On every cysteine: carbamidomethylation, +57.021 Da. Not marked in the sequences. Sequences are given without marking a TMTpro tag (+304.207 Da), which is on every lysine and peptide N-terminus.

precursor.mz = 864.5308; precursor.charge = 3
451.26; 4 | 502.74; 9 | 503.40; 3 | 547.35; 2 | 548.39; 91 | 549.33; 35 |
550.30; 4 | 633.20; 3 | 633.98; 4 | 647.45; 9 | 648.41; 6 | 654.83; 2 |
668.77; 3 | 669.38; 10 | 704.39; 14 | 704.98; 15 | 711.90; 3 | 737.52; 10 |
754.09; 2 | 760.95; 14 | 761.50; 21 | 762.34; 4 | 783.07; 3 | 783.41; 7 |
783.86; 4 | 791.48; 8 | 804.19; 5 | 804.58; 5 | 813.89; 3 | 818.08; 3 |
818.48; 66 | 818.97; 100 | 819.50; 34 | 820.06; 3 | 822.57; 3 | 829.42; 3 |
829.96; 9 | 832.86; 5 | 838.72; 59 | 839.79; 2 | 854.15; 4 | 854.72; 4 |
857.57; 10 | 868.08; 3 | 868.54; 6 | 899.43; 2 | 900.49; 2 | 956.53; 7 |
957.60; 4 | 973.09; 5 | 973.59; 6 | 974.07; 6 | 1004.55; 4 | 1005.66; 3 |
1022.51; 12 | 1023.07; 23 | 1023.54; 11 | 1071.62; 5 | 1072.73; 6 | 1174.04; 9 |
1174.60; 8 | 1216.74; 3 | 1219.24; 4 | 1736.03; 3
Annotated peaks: [(451.26, "y1 +K"), (548.39, "y2 +P"), (647.45, "y3 +V"), (857.57, "y5 +PI"), (956.53, "y6 +V"), (737.52, "b1 +K"), (669.38, "b7++"), (704.39, "b8++ +A"), (760.95, "b9++ +L"), (818.97, "b10++ +D"), (868.08, "b11++ +V"), (973.09, "b13++ +PI"), (1023.07, "b14++ +V"), (549.33, "y2 isotope"), (957.60, "y6 isotope")]
Peptide matches:
1) KPQATMAALDVPIVPK [firm, 99%]
Modified residues: only the fixed ones
Elemental formula: C100[13C]21H206N22[15N]6O30S
Calculated monoisotopic mass: 2590.5702 Da
Precursor mass error: +0.1 ppm
Intensity explained: 46%
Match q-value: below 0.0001
Protein's organism: Streptomyces formicae
Measured neutral mass: 2590.571 Da

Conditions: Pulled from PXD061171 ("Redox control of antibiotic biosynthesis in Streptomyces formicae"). Organism(s): Streptomyces formicae. Recorded for this sample: material: whole-cell biomass; medium: SFM agar; time: 5 days growth. Enzyme: trypsin. Acquired on Orbitrap Eclipse with CID. Low-resolution MS/MS; allow 0.5 m/z on fragment masses.